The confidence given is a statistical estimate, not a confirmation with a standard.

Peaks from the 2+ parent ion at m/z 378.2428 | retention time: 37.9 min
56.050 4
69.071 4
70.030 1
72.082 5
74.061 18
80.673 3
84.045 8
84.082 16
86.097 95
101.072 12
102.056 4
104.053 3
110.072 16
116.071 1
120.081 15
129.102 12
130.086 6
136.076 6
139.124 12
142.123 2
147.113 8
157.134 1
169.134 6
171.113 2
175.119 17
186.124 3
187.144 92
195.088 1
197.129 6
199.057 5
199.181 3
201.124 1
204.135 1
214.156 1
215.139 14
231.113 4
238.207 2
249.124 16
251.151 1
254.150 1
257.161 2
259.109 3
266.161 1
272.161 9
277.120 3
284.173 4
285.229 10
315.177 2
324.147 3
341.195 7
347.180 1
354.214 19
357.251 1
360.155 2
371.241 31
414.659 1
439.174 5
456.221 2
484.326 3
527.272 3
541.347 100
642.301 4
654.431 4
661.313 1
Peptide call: TLGIPVR, near certain, 99%
Mods: none
Elemental formula: C34H62N10O9
Calculated monoisotopic mass: 754.4701 Da
Precursor error: +1.2 ppm
Explained intensity: 64%
Cleavages seen: 5 of 6
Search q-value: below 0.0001
Precursor neutral mass: 754.471 Da
Order not fixed by the main ion series: P5-V6
Peak assignments:
72.082: imm(V)
74.061: a1
86.097: imm(L/I)
171.113: internal-LG
175.119: y1
187.144: a2
197.129: b2-H2O
215.139: b2
254.150: b3-H2O
257.161: y2-NH3
272.161: b3
354.214: y3-NH3
371.241: y3
484.326: y4
541.347: y5
654.431: y6

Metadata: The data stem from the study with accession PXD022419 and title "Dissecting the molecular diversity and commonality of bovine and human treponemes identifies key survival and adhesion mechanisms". Sample details: organism: Treponema phagedenis; material: cell pellet. Protease: trypsin. Instrument used: Q Exactive.